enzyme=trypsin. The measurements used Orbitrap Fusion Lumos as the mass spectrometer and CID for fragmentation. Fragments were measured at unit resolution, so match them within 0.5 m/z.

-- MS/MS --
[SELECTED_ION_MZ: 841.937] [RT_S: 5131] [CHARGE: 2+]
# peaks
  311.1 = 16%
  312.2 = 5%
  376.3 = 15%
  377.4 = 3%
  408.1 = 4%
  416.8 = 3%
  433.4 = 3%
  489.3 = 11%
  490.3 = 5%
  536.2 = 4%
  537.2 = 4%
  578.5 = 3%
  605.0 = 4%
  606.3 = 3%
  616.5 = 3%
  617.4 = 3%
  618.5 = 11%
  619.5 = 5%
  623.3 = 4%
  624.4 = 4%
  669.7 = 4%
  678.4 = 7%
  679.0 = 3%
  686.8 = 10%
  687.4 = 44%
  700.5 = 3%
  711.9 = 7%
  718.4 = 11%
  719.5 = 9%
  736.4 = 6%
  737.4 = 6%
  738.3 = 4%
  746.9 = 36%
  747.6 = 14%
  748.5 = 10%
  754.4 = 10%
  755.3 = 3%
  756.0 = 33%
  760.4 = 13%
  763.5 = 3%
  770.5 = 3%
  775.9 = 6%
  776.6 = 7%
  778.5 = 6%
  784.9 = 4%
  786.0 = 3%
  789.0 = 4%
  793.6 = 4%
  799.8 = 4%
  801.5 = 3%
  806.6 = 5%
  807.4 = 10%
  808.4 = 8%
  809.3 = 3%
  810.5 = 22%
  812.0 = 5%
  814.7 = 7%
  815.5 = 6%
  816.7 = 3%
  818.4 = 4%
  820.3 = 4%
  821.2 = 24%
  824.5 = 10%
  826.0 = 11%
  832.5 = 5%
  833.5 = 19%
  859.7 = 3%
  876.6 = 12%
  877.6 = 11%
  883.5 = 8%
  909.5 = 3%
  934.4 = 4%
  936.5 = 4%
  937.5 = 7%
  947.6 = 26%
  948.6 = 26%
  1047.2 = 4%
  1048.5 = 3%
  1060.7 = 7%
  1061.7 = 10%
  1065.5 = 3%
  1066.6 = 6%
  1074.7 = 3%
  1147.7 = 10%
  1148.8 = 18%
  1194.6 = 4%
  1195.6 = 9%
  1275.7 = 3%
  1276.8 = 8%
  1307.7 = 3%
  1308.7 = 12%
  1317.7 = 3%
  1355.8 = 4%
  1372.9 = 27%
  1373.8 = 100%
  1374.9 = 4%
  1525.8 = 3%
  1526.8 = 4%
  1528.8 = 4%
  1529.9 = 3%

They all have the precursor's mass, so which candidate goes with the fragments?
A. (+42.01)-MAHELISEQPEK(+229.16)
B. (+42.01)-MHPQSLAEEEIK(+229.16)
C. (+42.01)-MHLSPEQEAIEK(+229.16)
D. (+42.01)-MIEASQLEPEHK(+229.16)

(+42.01)-MHPQSLAEEEIK(+229.16), candidate B. Matched b and y ions stand at 8 for A, 22 for B, 11 for C and 4 for D.

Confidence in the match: 99%
Fragment matches:
ion	m/z
b2	311.1
y1	376.3
y1+i	377.4
y2	489.3
y3	618.5
y3+i	619.5
b5	623.3
y10(2+)	686.8
b6-18	718.4
b6	736.4
y4	747.6
b7	807.4
y5	876.6
b8	936.5
y6	947.6
b9-17	1048.5
y7	1060.7
b9	1065.5
y8	1147.7
b10	1194.6
y9	1275.7
b11	1307.7
y10-17	1355.8
y10	1372.9